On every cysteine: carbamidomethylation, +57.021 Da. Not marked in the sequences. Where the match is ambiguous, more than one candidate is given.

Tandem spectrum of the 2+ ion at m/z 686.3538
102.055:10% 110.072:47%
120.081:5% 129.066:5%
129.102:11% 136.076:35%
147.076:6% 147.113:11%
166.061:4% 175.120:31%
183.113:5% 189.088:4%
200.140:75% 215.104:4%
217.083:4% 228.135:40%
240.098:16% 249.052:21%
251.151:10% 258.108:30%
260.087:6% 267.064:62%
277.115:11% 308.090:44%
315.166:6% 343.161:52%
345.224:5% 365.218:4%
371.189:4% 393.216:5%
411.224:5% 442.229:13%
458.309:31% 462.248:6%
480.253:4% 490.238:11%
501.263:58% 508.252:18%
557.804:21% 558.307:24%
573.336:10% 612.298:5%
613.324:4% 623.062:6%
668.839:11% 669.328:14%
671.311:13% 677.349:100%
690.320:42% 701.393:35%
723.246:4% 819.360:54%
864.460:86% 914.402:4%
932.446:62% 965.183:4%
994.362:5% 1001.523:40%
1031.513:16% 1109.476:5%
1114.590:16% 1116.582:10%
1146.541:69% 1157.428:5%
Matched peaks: {"y1 +R": 175.120, "y3 +AV": 345.224, "y4 +L": 458.309, "y5 +D": 573.336, "y6 +Q": 701.393, "y7 +Y": 864.460, "y8 +H": 1001.523, "y8++": 501.263, "y9 +L": 1114.590, "y9++": 557.804, "b2 +EQ": 258.108, "b3 +L": 371.189, "b4 +H": 508.252, "b5 +Y": 671.311, "b7 +QD": 914.402, "y10-NH3++": 613.324, "b2-H2O": 240.098, "b4-H2O": 490.238, "a1": 102.055, "a4": 480.253, "p-H2O++": 677.349, "int(LH)": 251.151, "imm(H)": 110.072, "imm(Y)": 136.076, "y9++ isotope": 558.307}
Proposed peptides:
1. EQLHYQDLAVR, high, 99%
Calculated monoisotopic mass: 1370.6943 Da; Explained intensity: 48%; Backbone bonds with an ion: 8 of 10; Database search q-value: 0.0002; Neutral mass: 1370.693 Da; Residues the ladder does not order: E1-Q2, A9-V10

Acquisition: Saliva collected into 2% pilocarpine-PBS; about 2 µg protein digested in-solution with trypsin in 2 M urea, reduced with TCEP, alkylated with iodoacetamide; nanoflow LC-MS/MS on a Q Exactive; spectral counting (NSAF). Sample conditions: organism: Ixodes scapularis; material: saliva. Digestion was done with trypsin. Which instrument? Q Exactive.